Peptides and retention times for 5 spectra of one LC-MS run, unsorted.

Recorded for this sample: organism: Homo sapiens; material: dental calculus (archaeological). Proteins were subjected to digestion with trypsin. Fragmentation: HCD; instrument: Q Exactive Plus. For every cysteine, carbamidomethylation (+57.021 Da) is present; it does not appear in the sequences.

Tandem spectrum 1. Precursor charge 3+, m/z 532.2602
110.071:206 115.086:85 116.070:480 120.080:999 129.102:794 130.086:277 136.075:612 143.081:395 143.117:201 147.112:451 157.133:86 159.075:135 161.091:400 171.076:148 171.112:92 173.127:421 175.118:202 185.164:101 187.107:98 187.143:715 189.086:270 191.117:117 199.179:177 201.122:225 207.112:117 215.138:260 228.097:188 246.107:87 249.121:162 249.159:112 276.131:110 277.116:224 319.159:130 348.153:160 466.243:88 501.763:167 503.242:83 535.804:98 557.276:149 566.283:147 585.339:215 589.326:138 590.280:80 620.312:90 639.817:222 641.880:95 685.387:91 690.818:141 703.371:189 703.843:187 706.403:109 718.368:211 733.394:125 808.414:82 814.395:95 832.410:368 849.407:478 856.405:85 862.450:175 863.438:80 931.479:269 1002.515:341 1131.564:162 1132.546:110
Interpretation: STGAFEAVELRDGDK
Match confidence: very strong
What each peak is:
110.071 206 ?
115.086 85 ?
116.070 480 ?
120.080 999 Imm-F
129.102 794 y1-H2O+
130.086 277 y1-NH3+
136.075 612 ?
143.081 395 ?
143.117 201 ?
147.112 451 y1+
157.133 86 ?
159.075 135 ?
161.091 400 a2+
171.076 148 b2-H2O+
171.112 92 ?
173.127 421 ?
175.118 202 ?
185.164 101 ?
187.107 98 ?
187.143 715 ?
189.086 270 b2+
191.117 117 ?
199.179 177 ?
201.122 225 ?
207.112 117 ?
215.138 260 ?
228.097 188 b3-H2O+
246.107 87 b3+
249.121 162 ?
249.159 112 ?
276.131 110 int GAF
277.116 224 ?
319.159 130 y3+
348.153 160 int AFE
466.243 88 y8++
501.763 167 y9++
503.242 83 ?
535.804 98 ?
557.276 149 y10-H2O++
566.283 147 y10++
585.339 215 ?
589.326 138 ?
590.280 80 y5+
620.312 90 ?
639.817 222 y11++
641.880 95 ?
685.387 91 ?
690.818 141 ?
703.371 189 y6+
703.843 187 y13++
706.403 109 ?
718.368 211 ?
733.394 125 ?
808.414 82 ?
814.395 95 y7-H2O+
832.410 368 y7+
849.407 478 ?
856.405 85 ?
862.450 175 ?
863.438 80 ?
931.479 269 y8+
1002.515 341 y9+
1131.564 162 y10+
1132.546 110 ?
RT (min): 58.8

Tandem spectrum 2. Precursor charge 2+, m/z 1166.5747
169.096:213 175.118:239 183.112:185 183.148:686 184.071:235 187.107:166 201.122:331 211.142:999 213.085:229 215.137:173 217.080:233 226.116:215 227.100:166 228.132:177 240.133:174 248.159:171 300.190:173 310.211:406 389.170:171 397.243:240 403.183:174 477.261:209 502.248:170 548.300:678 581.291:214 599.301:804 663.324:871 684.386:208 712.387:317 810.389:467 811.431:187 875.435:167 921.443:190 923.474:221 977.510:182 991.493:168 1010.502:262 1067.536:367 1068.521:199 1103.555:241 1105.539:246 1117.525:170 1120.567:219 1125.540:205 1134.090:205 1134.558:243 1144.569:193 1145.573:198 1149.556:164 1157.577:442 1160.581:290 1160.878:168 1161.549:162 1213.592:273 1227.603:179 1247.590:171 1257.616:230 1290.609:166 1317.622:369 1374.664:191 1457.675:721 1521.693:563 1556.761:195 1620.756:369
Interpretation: PIVSSDIVGM(ox)SYGSLFDATQTK
Match confidence: very strong
What each peak is:
169.096 213 int VS-H2O
175.118 239 ?
183.112 185 int SL-H2O
183.148 686 a2+
184.071 235 ?
187.107 166 int VS
201.122 331 int SL
211.142 999 b2+
213.085 229 ?
215.137 173 ?
217.080 233 ?
226.116 215 ?
227.100 166 ?
228.132 177 ?
240.133 174 ?
248.159 171 y2+
300.190 173 int IVS
310.211 406 b3+
389.170 171 ?
397.243 240 b4+
403.183 174 int SSDI
477.261 209 y4+
502.248 170 ?
548.300 678 y5+
581.291 214 b6-H2O+
599.301 804 b6+
663.324 871 y6+
684.386 208 a7+
712.387 317 b7+
810.389 467 y7+
811.431 187 ?
875.435 167 ?
921.443 190 ?
923.474 221 y8+
977.510 182 ?
991.493 168 ?
1010.502 262 y9+
1067.536 367 y10+
1068.521 199 ?
1103.555 241 ?
1105.539 246 ?
1117.525 170 ?
1120.567 219 ?
1125.540 205 ?
1134.090 205 ?
1134.558 243 parent-CH4SO++
1144.569 193 ?
1145.573 198 ?
1149.556 164 ?
1157.577 442 parent-H2O++
1160.581 290 ?
1160.878 168 ?
1161.549 162 ?
1213.592 273 ?
1227.603 179 ?
1247.590 171 b12-H2O+
1257.616 230 ?
1290.609 166 ?
1317.622 369 y12+
1374.664 191 ?
1457.675 721 y14-CH4SO+
1521.693 563 y14+
1556.761 195 ?
1620.756 369 y15+
RT (min): 107.0

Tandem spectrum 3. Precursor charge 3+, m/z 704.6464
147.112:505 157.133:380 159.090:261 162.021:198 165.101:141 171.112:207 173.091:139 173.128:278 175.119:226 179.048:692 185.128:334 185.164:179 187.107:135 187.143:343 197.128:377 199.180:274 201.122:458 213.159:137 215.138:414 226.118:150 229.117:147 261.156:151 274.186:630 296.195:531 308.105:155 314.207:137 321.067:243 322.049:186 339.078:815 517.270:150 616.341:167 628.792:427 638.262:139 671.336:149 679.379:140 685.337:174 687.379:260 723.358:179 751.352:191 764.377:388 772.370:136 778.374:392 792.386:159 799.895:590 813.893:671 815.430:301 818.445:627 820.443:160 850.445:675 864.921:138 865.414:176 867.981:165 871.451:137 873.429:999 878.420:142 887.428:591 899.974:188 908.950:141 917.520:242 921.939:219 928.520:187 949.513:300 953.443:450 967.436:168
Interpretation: RYGTCIYQ(deam)GRLWAFCC
Match confidence: strong
What each peak is:
147.112 505 ?
157.133 380 ?
159.090 261 Imm-W
162.021 198 ?
165.101 141 ?
171.112 207 ?
173.091 139 ?
173.128 278 ?
175.119 226 ?
179.048 692 y1+
185.128 334 ?
185.164 179 ?
187.107 135 ?
187.143 343 ?
197.128 377 ?
199.180 274 ?
201.122 458 ?
213.159 137 ?
215.138 414 ?
226.118 150 ?
229.117 147 ?
261.156 151 ?
274.186 630 ?
296.195 531 ?
308.105 155 ?
314.207 137 ?
321.067 243 y2-H2O+
322.049 186 ?
339.078 815 y2+
517.270 150 ?
616.341 167 ?
628.792 427 b10++
638.262 139 ?
671.336 149 ?
679.379 140 ?
685.337 174 b11++
687.379 260 ?
723.358 179 a6+
751.352 191 b6+
764.377 388 ?
772.370 136 ?
778.374 392 b12++
792.386 159 ?
799.895 590 ?
813.893 671 b13++
815.430 301 ?
818.445 627 ?
820.443 160 ?
850.445 675 ?
864.921 138 ?
865.414 176 ?
867.981 165 ?
871.451 137 ?
873.429 999 ?
878.420 142 b14-H2O++
887.428 591 b14++
899.974 188 ?
908.950 141 ?
917.520 242 ?
921.939 219 ?
928.520 187 ?
949.513 300 ?
953.443 450 ?
967.436 168 b15++
RT (min): 97.8

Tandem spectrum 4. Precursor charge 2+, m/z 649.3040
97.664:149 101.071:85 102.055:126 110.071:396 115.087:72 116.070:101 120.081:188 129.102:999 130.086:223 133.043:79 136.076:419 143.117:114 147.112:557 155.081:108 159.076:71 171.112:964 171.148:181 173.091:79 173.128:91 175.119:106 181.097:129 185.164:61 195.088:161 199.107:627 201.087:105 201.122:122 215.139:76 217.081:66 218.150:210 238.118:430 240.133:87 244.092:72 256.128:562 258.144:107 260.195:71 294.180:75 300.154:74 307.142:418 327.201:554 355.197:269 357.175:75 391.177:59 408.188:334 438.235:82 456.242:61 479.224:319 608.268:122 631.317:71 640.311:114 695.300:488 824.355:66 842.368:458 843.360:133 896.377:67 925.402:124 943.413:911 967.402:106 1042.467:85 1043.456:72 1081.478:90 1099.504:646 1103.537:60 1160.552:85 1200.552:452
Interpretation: PTGVTFSEATCK
Match confidence: strong
What each peak is:
97.664 149 ?
101.071 85 ?
102.055 126 Imm-E
110.071 396 ?
115.087 72 ?
116.070 101 ?
120.081 188 Imm-F
129.102 999 y1-H2O+
130.086 223 y1-NH3+
133.043 79 Imm-C(cam)
136.076 419 ?
143.117 114 ?
147.112 557 y1+
155.081 108 int AT-H2O
159.076 71 int TG
171.112 964 a2+
171.148 181 ?
173.091 79 int AT
173.128 91 int VT-CO
175.119 106 ?
181.097 129 b2-H2O+
185.164 61 ?
195.088 161 ?
199.107 627 b2+
201.087 105 int EA
201.122 122 int VT
215.139 76 ?
217.081 66 int SE
218.150 210 ?
238.118 430 b3-H2O+
240.133 87 int TGV-H2O
244.092 72 ?
256.128 562 b3+
258.144 107 int TGV
260.195 71 ?
294.180 75 ?
300.154 74 ?
307.142 418 y2+
327.201 554 a4+
355.197 269 b4+
357.175 75 ?
391.177 59 ?
408.188 334 y3+
438.235 82 b5-H2O+
456.242 61 b5+
479.224 319 y4+
608.268 122 y5+
631.317 71 ?
640.311 114 ?
695.300 488 y6+
824.355 66 y7-H2O+
842.368 458 y7+
843.360 133 ?
896.377 67 ?
925.402 124 y8-H2O+
943.413 911 y8+
967.402 106 ?
1042.467 85 ?
1043.456 72 ?
1081.478 90 ?
1099.504 646 y10+
1103.537 60 ?
1160.552 85 ?
1200.552 452 y11+
RT (min): 45.4

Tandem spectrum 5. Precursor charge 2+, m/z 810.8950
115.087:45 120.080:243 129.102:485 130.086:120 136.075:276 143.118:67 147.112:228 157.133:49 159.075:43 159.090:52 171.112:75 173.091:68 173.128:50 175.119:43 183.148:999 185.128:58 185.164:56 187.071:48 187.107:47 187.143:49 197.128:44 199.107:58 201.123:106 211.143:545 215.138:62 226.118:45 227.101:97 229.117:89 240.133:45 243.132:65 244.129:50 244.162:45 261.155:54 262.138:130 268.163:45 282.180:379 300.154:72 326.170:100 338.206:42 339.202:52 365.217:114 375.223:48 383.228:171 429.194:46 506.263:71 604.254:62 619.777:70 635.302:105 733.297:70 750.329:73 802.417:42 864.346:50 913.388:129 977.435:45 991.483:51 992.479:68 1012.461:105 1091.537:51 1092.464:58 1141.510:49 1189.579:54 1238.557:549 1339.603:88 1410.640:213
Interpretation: PIATPEVYN(deam)EMLDK
Match confidence: very strong
What each peak is:
115.087 45 ?
120.080 243 ?
129.102 485 y1-H2O+
130.086 120 y1-NH3+
136.075 276 Imm-Y
143.118 67 ?
147.112 228 y1+
157.133 49 int IA-CO
159.075 43 ?
159.090 52 ?
171.112 75 int TP-CO
173.091 68 int AT
173.128 50 ?
175.119 43 ?
183.148 999 a2+
185.128 58 int IA
185.164 56 ?
187.071 48 ?
187.107 47 ?
187.143 49 ?
197.128 44 ?
199.107 58 int TP
201.123 106 int EV-CO
211.143 545 b2+
215.138 62 ?
226.118 45 ?
227.101 97 int PE
229.117 89 int EV
240.133 45 ?
243.132 65 ?
244.129 50 y2-H2O+
244.162 45 ?
261.155 54 ?
262.138 130 y2+
268.163 45 ?
282.180 379 b3+
300.154 72 ?
326.170 100 int PEV
338.206 42 ?
339.202 52 ?
365.217 114 b4-H2O+
375.223 48 y3+
383.228 171 b4+
429.194 46 ?
506.263 71 y4+
604.254 62 int PEVYN(deam)
619.777 70 y10++
635.302 105 y5+
733.297 70 int PEVYN(deam)E
750.329 73 y6+
802.417 42 ?
864.346 50 ?
913.388 129 y7+
977.435 45 ?
991.483 51 ?
992.479 68 ?
1012.461 105 y8+
1091.537 51 ?
1092.464 58 ?
1141.510 49 y9+
1189.579 54 ?
1238.557 549 y10+
1339.603 88 y11+
1410.640 213 y12+
RT (min): 94.5